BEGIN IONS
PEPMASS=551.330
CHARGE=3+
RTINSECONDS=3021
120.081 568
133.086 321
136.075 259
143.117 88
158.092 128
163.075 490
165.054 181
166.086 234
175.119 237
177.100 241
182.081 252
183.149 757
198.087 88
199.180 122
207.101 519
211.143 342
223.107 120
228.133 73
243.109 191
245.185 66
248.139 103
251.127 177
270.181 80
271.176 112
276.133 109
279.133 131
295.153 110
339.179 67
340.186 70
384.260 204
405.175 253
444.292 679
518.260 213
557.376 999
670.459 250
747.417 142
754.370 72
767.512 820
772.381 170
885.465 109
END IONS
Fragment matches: y1-NH3 (158.092); y1 (175.119); int. LGV (270.181); y2-NH3 (271.176); y7++ (384.260); y4 (444.292); y5 (557.376); y6 (670.459); b7-H2O (754.370); y7 (767.512); b7 (772.381); b8 (885.465)
Potential peptides:
* [+57.0215]-SKAEELGLPILGVLR [25%]
Measured neutral mass: 1650.968 Da

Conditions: Experimental condition: genotype: wild type. Proteins were subjected to digestion with trypsin. Frag. method: HCD.